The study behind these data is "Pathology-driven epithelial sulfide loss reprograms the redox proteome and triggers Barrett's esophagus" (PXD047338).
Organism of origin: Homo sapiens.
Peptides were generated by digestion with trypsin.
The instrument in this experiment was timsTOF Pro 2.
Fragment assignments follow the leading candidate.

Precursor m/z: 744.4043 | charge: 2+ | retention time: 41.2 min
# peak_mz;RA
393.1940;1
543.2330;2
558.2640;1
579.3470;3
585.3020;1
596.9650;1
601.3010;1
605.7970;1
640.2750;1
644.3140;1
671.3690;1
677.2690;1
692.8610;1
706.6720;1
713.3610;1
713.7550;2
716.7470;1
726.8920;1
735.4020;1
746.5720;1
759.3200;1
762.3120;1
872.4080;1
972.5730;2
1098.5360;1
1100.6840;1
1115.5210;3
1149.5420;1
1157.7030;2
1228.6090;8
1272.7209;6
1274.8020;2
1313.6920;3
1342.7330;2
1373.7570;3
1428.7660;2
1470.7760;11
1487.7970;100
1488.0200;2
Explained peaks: 972.5730: y8; 1100.6840: y9; 1157.7030: y10; 579.3470: y10++; 1272.7209: y11; 1373.7570: y12; 759.3200: b7; 872.4080: b8; 1115.5210: b10; 558.2640: b10++; 1228.6090: b11; 605.7970: b11-H2O++; 735.4020: precursor-H2O++; 1487.7970: precursor
ID: NTDGKQDLDKLIK (0.99)
Modified residues: none
Molecular formula: C63H110N18O23
Precursor error: -3.4 ppm
Explained intensity: 75%
Bond coverage: 9 of 12
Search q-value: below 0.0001
Taxon: Homo sapiens